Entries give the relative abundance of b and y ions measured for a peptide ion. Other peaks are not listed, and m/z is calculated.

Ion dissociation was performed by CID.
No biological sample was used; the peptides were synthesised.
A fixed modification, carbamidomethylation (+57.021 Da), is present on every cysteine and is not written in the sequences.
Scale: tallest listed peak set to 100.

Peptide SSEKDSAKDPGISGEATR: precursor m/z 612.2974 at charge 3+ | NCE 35
-----
175.071 / 2 "b2"
175.119 / 2 "y1"
216.608 / 1 "b4²⁺"
267.138 / 1 "y5²⁺"
274.122 / 1 "b5²⁺"
276.167 / 2 "y2"
304.114 / 2 "b3"
310.654 / 2 "y6²⁺"
317.638 / 1 "b6²⁺"
347.204 / 14 "y3"
353.156 / 1 "b7²⁺"
367.196 / 1 "y7²⁺"
395.706 / 1 "y8²⁺"
417.204 / 2 "b8²⁺"
432.209 / 5 "b4"
444.233 / 100 "y9²⁺"
474.717 / 50 "b9²⁺"
476.246 / 13 "y4"
501.746 / 11 "y10²⁺"
523.243 / 5 "b10²⁺"
533.268 / 47 "y5"
547.236 / 16 "b5"
551.754 / 8 "b11²⁺"
565.794 / 8 "y11²⁺"
601.312 / 5 "y12²⁺"
608.296 / 1 "b12²⁺"
620.300 / 98 "y6"
634.268 / 5 "b6"
651.812 / 17 "b13²⁺"
680.323 / 3 "b14²⁺"
702.342 / 39 "y14²⁺"
705.305 / 17 "b7"
733.384 / 22 "y7"
744.844 / 7 "b15²⁺"
766.389 / 15 "y15²⁺"
780.363 / 1 "b16²⁺"
790.405 / 24 "y8"
830.887 / 8 "b17²⁺"
830.910 / 8 "y16²⁺"
833.400 / 19 "b8"
874.427 / 1 "y17²⁺"
887.458 / 61 "y9"
948.427 / 43 "b9"
1002.485 / 11 "y10"
1045.480 / 1 "b10"
1102.501 / 1 "b11"
1130.580 / 1 "y11"
1201.617 / 1 "y12"
1215.585 / 1 "b12"
1288.649 / 1 "y13"
1302.617 / 1 "b13"
-----

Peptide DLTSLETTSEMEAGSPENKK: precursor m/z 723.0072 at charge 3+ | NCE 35
-----
229.118 / 4 "b2"
275.208 / 1 "y2"
308.177 / 1 "y5²⁺"
330.166 / 4 "b3"
380.203 / 1 "y7²⁺"
389.251 / 1 "y3"
415.722 / 1 "y8²⁺"
417.198 / 1 "b4"
480.243 / 1 "y9²⁺"
518.293 / 1 "y4"
530.282 / 4 "b5"
545.763 / 1 "y10²⁺"
610.285 / 3 "y11²⁺"
615.346 / 2 "y5"
653.801 / 4 "y12²⁺"
659.325 / 4 "b6"
702.378 / 6 "y6"
704.325 / 15 "y13²⁺"
754.849 / 12 "y14²⁺"
759.400 / 1 "y7"
760.372 / 1 "b7"
819.370 / 60 "y15²⁺"
830.437 / 1 "y8"
861.420 / 1 "b8"
875.912 / 30 "y16²⁺"
919.428 / 54 "y17²⁺"
948.452 / 1 "b9"
959.479 / 1 "y9"
969.952 / 100 "y18²⁺"
1026.494 / 1 "y19²⁺"
1077.495 / 1 "b10"
1090.520 / 1 "y10"
1208.535 / 1 "b11"
1219.562 / 1 "y11"
1306.594 / 1 "y12"
1337.578 / 1 "b12"
-----

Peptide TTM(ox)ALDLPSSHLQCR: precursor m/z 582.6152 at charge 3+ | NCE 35
-----
168.078 / 1 "y2²⁺"
175.119 / 3 "y1"
203.103 / 5 "b2"
232.108 / 1 "y3²⁺"
335.150 / 1 "y2"
350.138 / 2 "b3"
357.179 / 3 "y5²⁺"
421.175 / 5 "b4"
444.211 / 2 "y7²⁺"
463.208 / 6 "y3"
492.738 / 18 "y8²⁺"
534.259 / 9 "b5"
549.280 / 83 "y9²⁺"
576.292 / 38 "y4"
585.777 / 1 "b11²⁺"
606.793 / 39 "y10²⁺"
642.319 / 23 "b12²⁺"
649.286 / 10 "b6"
663.335 / 28 "y11²⁺"
698.854 / 49 "y12²⁺"
706.348 / 1 "b13²⁺"
713.351 / 2 "y5"
762.370 / 3 "b7"
772.371 / 100 "y13²⁺"
786.363 / 2 "b14²⁺"
800.383 / 2 "y6"
822.895 / 1 "y14²⁺"
859.423 / 1 "b8"
887.415 / 1 "y7"
946.455 / 1 "b9"
984.468 / 1 "y8"
1033.487 / 1 "b10"
1097.552 / 1 "y9"
1212.579 / 1 "y10"
-----

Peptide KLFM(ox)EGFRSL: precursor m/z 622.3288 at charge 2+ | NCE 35
-----
219.134 / 2 "y2"
242.186 / 10 "b2"
375.235 / 12 "y3"
389.255 / 9 "b3"
428.205 / 3 "y7²⁺"
435.215 / 1 "b7²⁺"
501.739 / 12 "y8²⁺"
513.266 / 40 "b8²⁺"
522.303 / 12 "y4"
536.290 / 4 "b4"
556.781 / 42 "b9²⁺"
558.281 / 12 "y9²⁺"
579.325 / 51 "y5"
665.333 / 12 "b5"
708.367 / 40 "y6"
722.354 / 4 "b6"
855.403 / 39 "y7"
869.423 / 9 "b7"
1002.471 / 100 "y8"
1025.524 / 1 "b8"
1112.556 / 1 "b9"
1115.555 / 59 "y9"
-----

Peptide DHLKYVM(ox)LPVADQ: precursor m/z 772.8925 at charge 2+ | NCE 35
-----
253.093 / 8 "b2"
262.103 / 5 "y2"
333.140 / 8 "y3"
366.177 / 11 "b3"
432.209 / 1 "y4"
452.223 / 1 "b7²⁺"
494.272 / 5 "b4"
508.765 / 2 "b8²⁺"
529.262 / 78 "y5"
557.292 / 5 "b9²⁺"
590.308 / 1 "y10²⁺"
606.826 / 20 "b10²⁺"
642.344 / 56 "b11²⁺"
642.346 / 56 "y6"
646.850 / 1 "y11²⁺"
657.336 / 5 "b5"
699.858 / 97 "b12²⁺"
715.379 / 11 "y12²⁺"
756.404 / 18 "b6"
789.381 / 10 "y7"
888.450 / 5 "y8"
903.439 / 26 "b7"
1016.523 / 100 "b8"
1051.513 / 8 "y9"
1113.576 / 3 "b9"
1179.608 / 11 "y10"
1212.645 / 30 "b10"
1283.682 / 16 "b11"
1292.692 / 10 "y11"
1398.709 / 9 "b12"
1429.751 / 1 "y12"
-----

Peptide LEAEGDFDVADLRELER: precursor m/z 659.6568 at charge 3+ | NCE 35
-----
243.134 / 27 "b2"
304.162 / 1 "y2"
314.171 / 6 "b3"
351.698 / 1 "y5²⁺"
408.240 / 8 "y6²⁺"
417.246 / 1 "y3"
443.214 / 9 "b4"
465.754 / 1 "y7²⁺"
500.235 / 1 "b5"
501.272 / 2 "y8²⁺"
546.288 / 1 "y4"
550.807 / 9 "y9²⁺"
608.320 / 6 "y10²⁺"
615.262 / 2 "b6"
681.854 / 11 "y11²⁺"
739.368 / 12 "y12²⁺"
762.330 / 1 "b7"
767.878 / 100 "y13²⁺"
780.862 / 1 "b14²⁺"
815.473 / 2 "y6"
832.400 / 70 "y14²⁺"
837.404 / 1 "b15²⁺"
877.357 / 1 "b8"
901.926 / 1 "b16²⁺"
930.500 / 1 "y7"
932.440 / 31 "y16²⁺"
976.426 / 1 "b9"
1001.537 / 1 "y8"
1047.463 / 1 "b10"
1100.606 / 1 "y9"
1162.490 / 2 "b11"
1215.633 / 1 "y10"
1362.701 / 1 "y11"
1560.718 / 1 "b14"
-----

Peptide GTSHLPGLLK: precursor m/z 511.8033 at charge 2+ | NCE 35
-----
147.113 / 2 "y1"
159.076 / 1 "b2"
246.108 / 1 "b3"
260.197 / 10 "y2"
264.181 / 1 "y5²⁺"
297.156 / 1 "b6²⁺"
373.281 / 4 "y3"
382.208 / 3 "b8²⁺"
383.167 / 12 "b4"
389.253 / 85 "y7²⁺"
430.302 / 9 "y4"
432.769 / 82 "y8²⁺"
438.751 / 3 "b9²⁺"
483.293 / 7 "y9²⁺"
496.251 / 57 "b5"
527.355 / 100 "y5"
593.304 / 1 "b6"
640.439 / 56 "y6"
650.326 / 2 "b7"
763.410 / 23 "b8"
777.498 / 15 "y7"
864.530 / 8 "y8"
876.494 / 28 "b9"
-----

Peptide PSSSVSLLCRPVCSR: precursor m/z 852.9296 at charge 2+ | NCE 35
-----
262.151 / 2 "y2"
272.124 / 2 "b3"
359.156 / 6 "b4"
422.182 / 15 "y3"
458.225 / 4 "b5"
521.250 / 3 "y4"
524.263 / 5 "y8²⁺"
544.282 / 2 "b10²⁺"
545.257 / 5 "b6"
580.805 / 38 "y9²⁺"
618.303 / 100 "y5"
624.321 / 8 "y10²⁺"
642.342 / 3 "b12²⁺"
658.341 / 6 "b7"
673.855 / 14 "y11²⁺"
717.371 / 15 "y12²⁺"
722.358 / 5 "b13²⁺"
760.887 / 16 "y13²⁺"
765.874 / 6 "b14²⁺"
771.425 / 7 "b8"
774.404 / 11 "y6"
804.403 / 9 "y14²⁺"
931.455 / 4 "b9"
934.435 / 6 "y7"
1047.519 / 4 "y8"
1087.556 / 42 "b10"
1160.603 / 3 "y9"
1184.609 / 2 "b11"
1247.635 / 3 "y10"
1283.678 / 13 "b12"
1346.703 / 1 "y11"
1433.735 / 1 "y12"
1443.708 / 1 "b13"
1520.767 / 1 "y13"
1530.740 / 13 "b14"
1607.799 / 1 "y14"
-----